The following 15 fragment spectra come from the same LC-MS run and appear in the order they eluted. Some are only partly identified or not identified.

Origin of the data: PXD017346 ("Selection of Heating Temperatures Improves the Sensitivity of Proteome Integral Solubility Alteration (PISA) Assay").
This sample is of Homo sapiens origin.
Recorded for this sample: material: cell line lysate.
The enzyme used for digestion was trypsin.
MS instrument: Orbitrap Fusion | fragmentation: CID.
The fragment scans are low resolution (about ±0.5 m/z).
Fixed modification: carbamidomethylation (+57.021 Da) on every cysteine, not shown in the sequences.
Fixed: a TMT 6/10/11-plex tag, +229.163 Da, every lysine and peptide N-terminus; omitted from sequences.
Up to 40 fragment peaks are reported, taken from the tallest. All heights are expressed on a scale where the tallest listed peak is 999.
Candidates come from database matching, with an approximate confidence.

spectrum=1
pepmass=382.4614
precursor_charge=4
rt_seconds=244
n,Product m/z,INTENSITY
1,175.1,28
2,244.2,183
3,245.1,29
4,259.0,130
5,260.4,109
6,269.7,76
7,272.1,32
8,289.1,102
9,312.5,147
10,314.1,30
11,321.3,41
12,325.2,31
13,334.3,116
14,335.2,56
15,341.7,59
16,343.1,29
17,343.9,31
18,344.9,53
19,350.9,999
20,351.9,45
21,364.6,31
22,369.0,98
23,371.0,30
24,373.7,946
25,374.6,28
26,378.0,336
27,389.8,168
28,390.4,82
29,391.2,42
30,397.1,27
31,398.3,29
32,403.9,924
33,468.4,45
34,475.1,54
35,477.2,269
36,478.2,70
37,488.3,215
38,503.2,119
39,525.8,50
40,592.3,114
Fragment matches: -
Match: unknown

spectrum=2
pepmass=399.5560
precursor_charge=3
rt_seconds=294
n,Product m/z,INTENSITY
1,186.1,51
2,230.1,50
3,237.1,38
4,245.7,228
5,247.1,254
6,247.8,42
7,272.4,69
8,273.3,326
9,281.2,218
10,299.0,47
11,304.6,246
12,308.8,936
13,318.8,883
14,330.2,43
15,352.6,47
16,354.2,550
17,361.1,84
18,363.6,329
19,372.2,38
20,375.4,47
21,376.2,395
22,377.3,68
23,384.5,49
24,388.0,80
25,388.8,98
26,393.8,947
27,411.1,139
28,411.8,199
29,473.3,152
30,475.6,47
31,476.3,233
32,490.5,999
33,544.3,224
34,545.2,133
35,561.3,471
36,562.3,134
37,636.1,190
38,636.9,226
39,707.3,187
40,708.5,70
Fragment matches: -
Match: unidentified

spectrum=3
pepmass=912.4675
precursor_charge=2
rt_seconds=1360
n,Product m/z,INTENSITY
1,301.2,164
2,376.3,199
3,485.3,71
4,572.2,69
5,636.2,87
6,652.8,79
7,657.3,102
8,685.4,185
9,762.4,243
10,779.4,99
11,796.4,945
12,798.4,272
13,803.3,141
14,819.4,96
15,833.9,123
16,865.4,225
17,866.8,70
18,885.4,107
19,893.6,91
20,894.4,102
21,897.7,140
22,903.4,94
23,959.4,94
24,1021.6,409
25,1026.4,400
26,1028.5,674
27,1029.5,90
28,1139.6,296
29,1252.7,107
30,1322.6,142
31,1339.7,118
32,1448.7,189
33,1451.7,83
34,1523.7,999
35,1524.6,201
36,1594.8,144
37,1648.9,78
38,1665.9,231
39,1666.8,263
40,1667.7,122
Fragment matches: y1 (376.3), y4 (796.4), y6 (1026.4), y7 (1139.6), y8 (1252.7), y9 (1339.7), y11 (1523.7), y11(2+) (762.4), b1 (301.2), b3 (485.3), b4 (572.2), b5 (685.4), b6 (798.4), b8 (1028.5), b11 (1448.7), y4-NH3 (779.4), y5-NH3 (894.4), y9-NH3 (1322.6), p-H2O(2+) (903.4), b8 iso1 (1029.5), y11 iso1 (1524.6)
Match: APSSLIDDCMEK
Confidence: 99%
Source protein: TBC1 domain family member 4 (TBC1D4, O60343)

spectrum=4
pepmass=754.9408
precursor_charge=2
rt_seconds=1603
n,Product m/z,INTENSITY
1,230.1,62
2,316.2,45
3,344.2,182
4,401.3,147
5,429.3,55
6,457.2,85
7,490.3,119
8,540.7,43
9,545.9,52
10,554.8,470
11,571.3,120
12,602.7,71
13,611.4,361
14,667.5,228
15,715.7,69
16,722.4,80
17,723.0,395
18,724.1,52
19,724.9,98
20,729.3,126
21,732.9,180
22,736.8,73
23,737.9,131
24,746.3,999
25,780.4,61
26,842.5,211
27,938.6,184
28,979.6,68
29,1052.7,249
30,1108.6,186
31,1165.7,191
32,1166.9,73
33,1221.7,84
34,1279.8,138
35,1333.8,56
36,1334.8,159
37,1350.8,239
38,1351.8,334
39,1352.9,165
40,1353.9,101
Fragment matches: y3 (401.3), y5 (667.5), y6 (780.4), y8 (938.6), y9 (1052.7), y10 (1165.7), b1 (344.2), b2 (457.2), b3 (571.3), b5 (729.3), b6 (842.5), b7 (979.6), b7(2+) (490.3), b8 (1108.6), b8(2+) (554.8), b9 (1221.7), b10 (1334.8), b8-H2O(2+) (545.9), a1 (316.2), a2 (429.3), b9(2+) or b4-NH3 (611.4), p-H2O(2+) (746.3), y10 iso1 (1166.9)
Match: NLNGTLHELLR
Confidence: 99%
Source protein: Delta-1-pyrroline-5-carboxylate synthase (ALDH18A1, P54886)

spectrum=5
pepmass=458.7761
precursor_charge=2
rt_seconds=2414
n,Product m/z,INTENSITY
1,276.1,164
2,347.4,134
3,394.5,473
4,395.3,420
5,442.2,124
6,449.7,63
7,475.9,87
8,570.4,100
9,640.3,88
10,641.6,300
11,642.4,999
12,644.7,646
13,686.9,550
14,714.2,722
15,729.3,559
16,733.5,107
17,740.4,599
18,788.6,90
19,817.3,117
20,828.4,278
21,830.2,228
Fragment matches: -
Match: no peptide assigned

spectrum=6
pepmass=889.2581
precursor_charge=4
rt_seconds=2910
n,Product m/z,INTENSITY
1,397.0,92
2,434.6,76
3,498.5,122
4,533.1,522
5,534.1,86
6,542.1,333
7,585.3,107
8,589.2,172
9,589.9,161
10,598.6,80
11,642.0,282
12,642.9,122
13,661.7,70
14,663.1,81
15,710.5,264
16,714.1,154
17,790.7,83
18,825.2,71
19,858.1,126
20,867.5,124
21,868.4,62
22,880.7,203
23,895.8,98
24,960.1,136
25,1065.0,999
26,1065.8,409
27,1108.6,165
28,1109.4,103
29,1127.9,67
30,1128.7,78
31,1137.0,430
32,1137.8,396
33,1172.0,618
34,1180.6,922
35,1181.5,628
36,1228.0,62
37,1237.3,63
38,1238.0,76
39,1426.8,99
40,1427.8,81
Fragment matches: y7(2+) (397.0), y12(2+) (663.1), y15(2+) (790.7), y17(2+) (895.8), y20(2+) (1065.0), y21(2+) (1108.6), y22(2+) (1137.0), y23(2+) (1180.6), y24(3+) (825.2), b3 (585.3), b6 (867.5), b6(2+) (434.6), b7(2+) (498.5), b8(2+) (542.1), b12 (1426.8), b12(2+) (714.1), y5 or b9(2+) (598.6), b6 iso1 (868.4), b12 iso1 (1427.8)
Match: ILEGPQQSLSGSPLQPIPASPPPQIPPGLRPR
Confidence: 90%
Source protein: DNA-directed RNA polymerase I subunit RPA34 (POLR1G, O15446)

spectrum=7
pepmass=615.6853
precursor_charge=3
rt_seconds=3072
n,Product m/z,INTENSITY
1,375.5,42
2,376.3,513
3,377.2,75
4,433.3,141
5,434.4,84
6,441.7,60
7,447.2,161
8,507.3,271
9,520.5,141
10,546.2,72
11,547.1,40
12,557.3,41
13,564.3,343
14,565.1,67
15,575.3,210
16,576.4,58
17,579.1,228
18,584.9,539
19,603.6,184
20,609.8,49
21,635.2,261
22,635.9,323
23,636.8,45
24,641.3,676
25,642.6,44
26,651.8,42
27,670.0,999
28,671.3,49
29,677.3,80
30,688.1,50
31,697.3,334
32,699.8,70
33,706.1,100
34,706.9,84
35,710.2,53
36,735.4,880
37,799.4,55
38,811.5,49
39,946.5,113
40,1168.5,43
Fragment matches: y1 (376.3), y2 (507.3), y3 (564.3), b7(2+) (520.5), b8 (1168.5), b8(2+) (584.9), b9(2+) (641.3), b10(2+) (670.0), b11(2+) (735.4), p-H2O(3+) (609.8), y1 iso1 (377.2), y3 iso1 (565.1)
Match: DELPIEIELGMK
Confidence: 90%
Source protein: E3 ubiquitin-protein transferase RMND5B (RMND5B, Q96G75)

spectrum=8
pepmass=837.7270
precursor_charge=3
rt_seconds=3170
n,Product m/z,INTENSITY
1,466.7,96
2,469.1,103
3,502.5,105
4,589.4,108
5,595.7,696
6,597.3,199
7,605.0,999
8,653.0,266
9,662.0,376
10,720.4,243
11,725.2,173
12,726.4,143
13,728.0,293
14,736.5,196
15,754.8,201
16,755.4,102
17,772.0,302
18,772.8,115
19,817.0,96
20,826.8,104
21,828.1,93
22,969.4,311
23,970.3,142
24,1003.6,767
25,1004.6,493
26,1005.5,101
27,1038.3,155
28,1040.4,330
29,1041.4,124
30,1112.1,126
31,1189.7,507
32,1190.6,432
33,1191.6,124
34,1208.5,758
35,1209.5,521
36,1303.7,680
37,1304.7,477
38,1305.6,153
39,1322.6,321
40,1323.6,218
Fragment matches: y4 (597.3), y7 (969.4), y8 (1040.4), y10 (1208.5), y10(2+) (605.0), y11 (1322.6), y11(2+) (662.0), y12(2+) (754.8), b3 (589.4), b4 (720.4), b7 (1003.6), b7(2+) (502.5), b8 (1189.7), b9 (1303.7), b11(2+) (736.5), b12(2+) (772.0), b16(2+) (1038.3), y7 iso1 (970.3), b7 iso1 (1004.6), y8 iso1 (1041.4), b8 iso1 (1190.6), y10 iso1 (1209.5), b9 iso1 (1304.7), y11 iso1 (1323.6)
Match: VFLMDPAWNPAAEDQCFDR
Confidence: 99%
Source protein: Helicase-like transcription factor (HLTF, Q14527)

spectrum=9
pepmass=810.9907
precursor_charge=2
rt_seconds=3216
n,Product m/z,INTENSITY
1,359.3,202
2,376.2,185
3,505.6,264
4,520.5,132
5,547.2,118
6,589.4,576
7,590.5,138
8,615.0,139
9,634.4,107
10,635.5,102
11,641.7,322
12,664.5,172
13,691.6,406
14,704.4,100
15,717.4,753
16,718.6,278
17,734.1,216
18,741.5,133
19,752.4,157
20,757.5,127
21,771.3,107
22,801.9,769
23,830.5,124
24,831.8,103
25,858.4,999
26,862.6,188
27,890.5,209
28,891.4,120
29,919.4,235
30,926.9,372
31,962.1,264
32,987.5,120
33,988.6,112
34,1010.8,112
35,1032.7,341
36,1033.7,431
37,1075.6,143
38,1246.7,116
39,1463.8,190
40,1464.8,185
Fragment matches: y1 (376.2), y3 (589.4), y4 (704.4), y7 (987.5), b3 (547.2), b4 (634.4), b5 (691.6), b8 (1032.7), y1-NH3 (359.3), p-H2O(2+) (801.9), y3 iso1 (590.5)
Match: GFLSGLLDNVK
Confidence: 99%
Source protein: Mitochondrial import inner membrane translocase subunit TIM44 (TIMM44, O43615)

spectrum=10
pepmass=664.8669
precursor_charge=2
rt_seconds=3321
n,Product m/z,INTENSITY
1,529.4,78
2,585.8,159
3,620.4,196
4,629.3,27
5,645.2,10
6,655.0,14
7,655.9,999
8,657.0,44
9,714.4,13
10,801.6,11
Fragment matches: -
Match: none found

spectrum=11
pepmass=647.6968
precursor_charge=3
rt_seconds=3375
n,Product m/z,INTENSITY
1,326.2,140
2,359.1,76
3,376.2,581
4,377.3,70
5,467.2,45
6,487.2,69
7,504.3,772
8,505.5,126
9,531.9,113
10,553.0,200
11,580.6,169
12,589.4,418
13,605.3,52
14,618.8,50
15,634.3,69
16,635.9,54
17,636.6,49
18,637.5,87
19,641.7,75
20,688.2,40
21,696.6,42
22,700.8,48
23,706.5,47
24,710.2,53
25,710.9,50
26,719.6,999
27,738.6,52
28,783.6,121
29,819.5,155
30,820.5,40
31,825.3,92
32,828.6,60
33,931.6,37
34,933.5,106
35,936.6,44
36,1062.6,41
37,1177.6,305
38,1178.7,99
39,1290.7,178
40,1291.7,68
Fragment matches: y1 (376.2), y2 (504.3), y3(2+) (326.2), y8(2+) (618.8), b3 (605.3), b4 (706.5), b5 (819.5), b6 (933.5), b6(2+) (467.2), b7 (1062.6), b7(2+) (531.9), b8 (1177.6), b8(2+) (589.4), b9 (1290.7), b10(2+) (719.6), b11(2+) (783.6), y2-NH3 (487.2), y3-NH3 (634.3), y7-H2O(2+) (553.0), b8-H2O(2+) (580.6), p-H2O(3+) (641.7), y1 iso1 (377.3), y2 iso1 (505.5), b5 iso1 (820.5), b8 iso1 (1178.7), b9 iso1 (1291.7)
Match: LFDTLNEDLFQK
Confidence: 99%
Source protein: Heat shock 70 kDa protein 13 (HSPA13, P48723)

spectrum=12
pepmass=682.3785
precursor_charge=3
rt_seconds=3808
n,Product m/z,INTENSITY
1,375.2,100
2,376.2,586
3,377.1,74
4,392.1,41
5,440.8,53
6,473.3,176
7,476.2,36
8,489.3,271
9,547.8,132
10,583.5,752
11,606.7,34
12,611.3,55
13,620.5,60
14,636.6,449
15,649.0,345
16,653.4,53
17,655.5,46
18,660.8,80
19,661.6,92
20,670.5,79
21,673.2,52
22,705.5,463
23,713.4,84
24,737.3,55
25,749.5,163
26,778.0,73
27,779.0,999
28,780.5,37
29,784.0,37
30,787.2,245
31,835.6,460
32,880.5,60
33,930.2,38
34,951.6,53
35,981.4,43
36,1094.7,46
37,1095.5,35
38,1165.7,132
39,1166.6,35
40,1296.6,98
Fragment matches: y1 (376.2), y2 (489.3), y3 (636.6), y4 (749.5), y4(2+) (375.2), y5 (880.5), y5(2+) (440.8), y6 (951.6), y6(2+) (476.2), y11(2+) (787.2), b2 (473.3), b4 (737.3), b6 (981.4), b7 (1094.7), b7(2+) (547.8), b8 (1165.7), b8(2+) (583.5), b9 (1296.6), b9(2+) (649.0), b10(2+) (705.5), b11(2+) (779.0), b12(2+) (835.6), y11-H2O(2+) (778.0), y1 iso1 (377.1), b8 iso1 (1166.6)
Match: ENTYPFLAMIM[+15.9949]LK
Confidence: 99%
Source protein: FAS-associated factor 2 (FAF2, Q96CS3)

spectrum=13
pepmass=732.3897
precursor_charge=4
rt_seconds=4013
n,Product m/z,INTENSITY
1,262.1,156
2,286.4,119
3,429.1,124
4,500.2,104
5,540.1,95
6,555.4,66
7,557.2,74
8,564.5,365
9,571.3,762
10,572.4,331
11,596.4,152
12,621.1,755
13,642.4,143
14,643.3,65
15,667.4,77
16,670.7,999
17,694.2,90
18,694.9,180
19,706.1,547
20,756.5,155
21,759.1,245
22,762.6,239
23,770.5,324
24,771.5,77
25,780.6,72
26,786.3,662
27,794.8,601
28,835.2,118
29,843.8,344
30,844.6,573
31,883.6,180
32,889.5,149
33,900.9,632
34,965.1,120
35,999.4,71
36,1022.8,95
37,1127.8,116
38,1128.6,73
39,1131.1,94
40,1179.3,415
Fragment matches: -
Match: not identified

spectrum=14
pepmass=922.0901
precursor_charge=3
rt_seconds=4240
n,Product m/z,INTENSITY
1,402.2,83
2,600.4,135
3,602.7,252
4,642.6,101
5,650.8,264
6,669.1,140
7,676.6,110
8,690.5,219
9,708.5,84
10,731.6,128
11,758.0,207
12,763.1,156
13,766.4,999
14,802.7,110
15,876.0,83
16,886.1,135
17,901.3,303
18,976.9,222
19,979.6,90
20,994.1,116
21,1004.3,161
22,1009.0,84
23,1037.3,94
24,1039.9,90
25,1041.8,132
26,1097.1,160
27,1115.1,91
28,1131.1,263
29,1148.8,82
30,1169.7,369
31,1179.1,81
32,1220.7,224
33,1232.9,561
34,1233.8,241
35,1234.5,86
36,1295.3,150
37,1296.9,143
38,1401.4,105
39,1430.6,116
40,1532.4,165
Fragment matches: -
Match: no peptide assigned

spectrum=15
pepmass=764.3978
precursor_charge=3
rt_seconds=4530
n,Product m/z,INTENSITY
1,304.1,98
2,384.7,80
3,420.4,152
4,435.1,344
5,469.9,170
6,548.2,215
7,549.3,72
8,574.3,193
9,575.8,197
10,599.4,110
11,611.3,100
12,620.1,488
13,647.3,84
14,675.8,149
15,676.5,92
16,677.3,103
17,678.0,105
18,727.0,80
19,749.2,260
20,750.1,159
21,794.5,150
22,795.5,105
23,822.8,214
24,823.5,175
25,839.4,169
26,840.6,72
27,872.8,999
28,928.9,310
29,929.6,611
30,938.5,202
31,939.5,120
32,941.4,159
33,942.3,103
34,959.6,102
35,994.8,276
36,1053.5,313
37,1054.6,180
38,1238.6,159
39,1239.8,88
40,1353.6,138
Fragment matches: y2 (304.1), y3 (435.1), y4 (548.2), y5 (647.3), y6 (794.5), y7 (941.4), y10 (1238.6), y10(2+) (620.1), y11 (1353.6), y11(2+) (677.3), y12(2+) (727.0), b3 (574.3), b5(2+) (384.7), b6 (839.4), b6(2+) (420.4), b7 (938.5), b7(2+) (469.9), b8 (1053.5), b9(2+) (575.8), b11(2+) (675.8), b12(2+) (749.2), b13(2+) (822.8), b14(2+) (872.8), b15(2+) (928.9), b16(2+) (994.8), y4 iso1 (549.3), b6 iso1 (840.6), b7 iso1 (939.5), y7 iso1 (942.3), b8 iso1 (1054.6), y10 iso1 (1239.8)
Match: VNMPPAVDPAEFFVLMER
Confidence: 99%
Source protein: Small ribosomal subunit protein mS26 (MRPS26, Q9BYN8)